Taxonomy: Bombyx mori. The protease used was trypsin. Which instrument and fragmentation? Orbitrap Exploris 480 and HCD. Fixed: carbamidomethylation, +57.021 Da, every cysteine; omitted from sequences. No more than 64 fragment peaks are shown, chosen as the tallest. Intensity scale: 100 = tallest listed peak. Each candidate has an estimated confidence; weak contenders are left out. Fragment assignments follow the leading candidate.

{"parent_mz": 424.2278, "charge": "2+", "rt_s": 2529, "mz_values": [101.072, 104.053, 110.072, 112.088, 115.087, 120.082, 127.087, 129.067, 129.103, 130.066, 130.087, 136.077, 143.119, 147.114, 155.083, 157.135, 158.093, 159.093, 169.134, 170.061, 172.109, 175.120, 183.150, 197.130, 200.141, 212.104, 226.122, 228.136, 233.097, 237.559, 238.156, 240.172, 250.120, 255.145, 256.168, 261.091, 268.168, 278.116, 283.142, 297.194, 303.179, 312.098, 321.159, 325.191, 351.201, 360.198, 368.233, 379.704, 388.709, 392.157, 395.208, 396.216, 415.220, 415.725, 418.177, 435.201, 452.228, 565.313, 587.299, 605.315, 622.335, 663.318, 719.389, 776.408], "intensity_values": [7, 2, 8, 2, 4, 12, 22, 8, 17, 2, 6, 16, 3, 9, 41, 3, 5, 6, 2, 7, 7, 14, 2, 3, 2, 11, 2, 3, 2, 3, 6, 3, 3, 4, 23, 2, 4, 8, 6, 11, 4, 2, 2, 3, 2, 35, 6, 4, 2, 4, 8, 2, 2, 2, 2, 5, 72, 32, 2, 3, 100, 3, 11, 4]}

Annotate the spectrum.
175.12: y1 +R
395.21: y3 +GY
452.23: y4 +G
565.31: y5 +L
622.34: y6 +G
719.39: y7 +P
360.20: y7(2+)
776.41: y8 +G
388.71: y8(2+)
129.07: b2 +AG
226.12: b3 +P
283.14: b4 +G
158.09: y1-NH3
321.16: y2-NH3
435.20: y4-NH3
605.32: y6-NH3
101.07: a2
255.15: a4
415.22: p-H2O(2+)
127.09: int(GP-CO)
155.08: int(GP)
212.10: int(GPG)
228.14: int(GLG)
268.17: int(PGL)
278.12: int(GGY)
325.19: int(GPGL)
112.09: immonium R-NH3
136.08: immonium Y
415.73: p-H2O(2+) isotope

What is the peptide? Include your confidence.
AGPGLGGYR
Estimated confidence: confident, 99%
Alternative assignments: none found

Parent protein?
Chorion protein ERB.1 (P13532), residues 26 to 34; it is shared, with other genes numbering 1.

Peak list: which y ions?
y1, y3, y4, y5, y6, y7 and y8.

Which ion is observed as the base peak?
m/z 622.335 is assigned as y6, that is, the last 6 residues (GLGGYR), charge 1+.

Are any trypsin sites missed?
No missed cleavages.